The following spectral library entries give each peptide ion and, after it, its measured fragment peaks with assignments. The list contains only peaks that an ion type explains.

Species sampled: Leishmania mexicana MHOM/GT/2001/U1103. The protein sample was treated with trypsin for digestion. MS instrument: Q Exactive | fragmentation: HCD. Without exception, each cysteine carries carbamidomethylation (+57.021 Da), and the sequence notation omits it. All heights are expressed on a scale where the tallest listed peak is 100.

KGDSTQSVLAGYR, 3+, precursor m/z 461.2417
185.129 / 1.7 "internal-LA"; 193.097 / 15.0 "internal-GY-CO"; 221.093 / 7.0 "internal-GY"; 242.150 / 4.5 "internal-LAG"; 284.121 / 1.7 "b3-NH3";
292.128 / 2.0 "internal-AGY"; 301.150 / 6.2 "b3"; 321.155 / 12.7 "y2-NH3"; 338.181 / 6.7 "y2"; 343.659 / 2.4 "b7-H2O^2";
370.173 / 6.3 "b4-H2O"; 378.178 / 11.6 "y3-NH3"; 388.182 / 6.8 "b4"; 395.204 / 36.0 "y3"; 449.212 / 11.5 "y4-NH3";
466.240 / 80.3 "y4"; 471.222 / 10.6 "b5-H2O"; 489.232 / 11.8 "b5"; 562.298 / 7.6 "y5-NH3"; 579.325 / 100.0 "y5";
599.277 / 5.6 "b6-H2O"; 600.265 / 2.0 "b6-NH3"; 617.287 / 13.7 "b6"; 676.321 / 1.7 "a7"; 678.395 / 8.6 "y6";
686.310 / 28.1 "b7-H2O"; 704.321 / 25.5 "b7"; 765.425 / 16.8 "y7"; 775.399 / 6.8 "a8"; 785.380 / 5.9 "b8-H2O";
803.389 / 13.0 "b8"
Reliability: 99%

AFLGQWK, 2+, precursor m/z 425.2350
186.088 / 16.2 "internal-GQ"; 187.089 / 1.4 "internal-GQ 13C"; 191.118 / 100.0 "a2"; 219.113 / 21.2 "b2"; 233.165 / 12.9 "internal-FL-CO";
261.160 / 4.6 "internal-FL"; 287.149 / 4.2 "internal-QW-CO"; 299.171 / 33.5 "internal-LGQ"; 315.144 / 3.7 "internal-QW"; 315.181 / 7.2 "y2-H2O";
316.165 / 15.6 "y2-NH3"; 333.192 / 66.7 "y2"; 372.166 / 4.3 "internal-GQW"; 443.240 / 9.2 "y3-H2O"; 444.223 / 14.2 "y3-NH3";
461.249 / 1.8 "y3"; 485.251 / 6.6 "internal-LGQW"; 501.246 / 4.6 "y4-NH3"; 518.272 / 50.1 "y4"; 614.333 / 3.2 "y5-NH3";
631.356 / 43.3 "y5"; 778.422 / 3.1 "y6"
Reliability: 99%

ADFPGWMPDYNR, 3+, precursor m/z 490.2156
185.092 / 7.7 "internal-PD-CO"; 187.071 / 9.2 "b2"; 213.087 / 19.5 "internal-PD"; 216.114 / 3.0 "internal-GW-CO"; 217.134 / 4.3 "internal-FP-CO";
244.109 / 6.7 "internal-GW"; 245.129 / 4.9 "internal-FP"; 251.101 / 7.7 "internal-DY-CO"; 272.136 / 10.3 "y2-NH3"; 278.114 / 4.1 "internal-YN";
279.099 / 4.2 "internal-DY"; 289.161 / 5.4 "y2"; 302.150 / 4.4 "internal-FPG"; 332.657 / 5.8 "y5^2"; 341.161 / 30.1 "internal-PGW";
376.153 / 7.5 "internal-PDY"; 435.199 / 10.4 "y3-NH3"; 452.225 / 76.2 "y3"; 472.201 / 4.6 "internal-PGWM"; 488.219 / 4.7 "b5";
550.227 / 4.7 "y4-NH3"; 567.252 / 41.3 "y4"; 646.295 / 5.2 "y5-H2O"; 647.281 / 12.0 "y5-NH3"; 664.304 / 100.0 "y5";
795.341 / 7.5 "y6"; 1038.447 / 7.7 "y8"
Reliability: 99%

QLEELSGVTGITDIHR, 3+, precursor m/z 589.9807
197.128 / 46.1 "internal-IT-H2O"; 201.124 / 30.8 "internal-LS"; 214.155 / 23.0 "a2"; 215.139 / 10.9 "internal-IT"; 224.139 / 11.5 "b2-H2O";
225.123 / 23.4 "b2-NH3"; 241.082 / 31.6 "internal-EE-H2O"; 259.093 / 29.0 "internal-EE"; 312.180 / 11.4 "y2"; 353.184 / 9.8 "b3-H2O";
354.164 / 21.8 "b3-NH3"; 372.176 / 10.4 "internal-LEE"; 425.262 / 72.7 "y3"; 482.224 / 26.1 "b4-H2O"; 483.214 / 8.7 "b4-NH3";
540.287 / 25.0 "y4"; 595.306 / 10.9 "b5-H2O"; 641.336 / 96.5 "y5"; 739.362 / 21.9 "b7-H2O"; 754.420 / 17.9 "y6";
811.444 / 100.0 "y7"; 894.468 / 8.6 "y8-H2O"; 912.488 / 87.9 "y8"; 1155.604 / 11.2 "y11"
Reliability: 99%

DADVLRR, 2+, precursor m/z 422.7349
187.071 / 46.2 "b2"; 242.197 / 11.7 "internal-LR-CO"; 270.192 / 22.4 "internal-LR"; 272.190 / 100.0 "y4^2"; 302.098 / 48.6 "b3";
314.192 / 23.4 "y2-NH3"; 329.703 / 20.2 "y5^2"; 331.220 / 3.7 "y2"; 365.222 / 65.5 "y6^2"; 369.260 / 43.4 "internal-VLR";
414.222 / 8.8 "precursor-NH3^2"; 427.277 / 71.9 "y3-NH3"; 444.304 / 8.1 "y3"; 484.284 / 3.8 "internal-DVLR"; 526.346 / 44.2 "y4-NH3";
543.373 / 6.4 "y4"; 641.374 / 56.4 "y5-NH3"; 670.357 / 7.9 "b6"
Reliability: 99%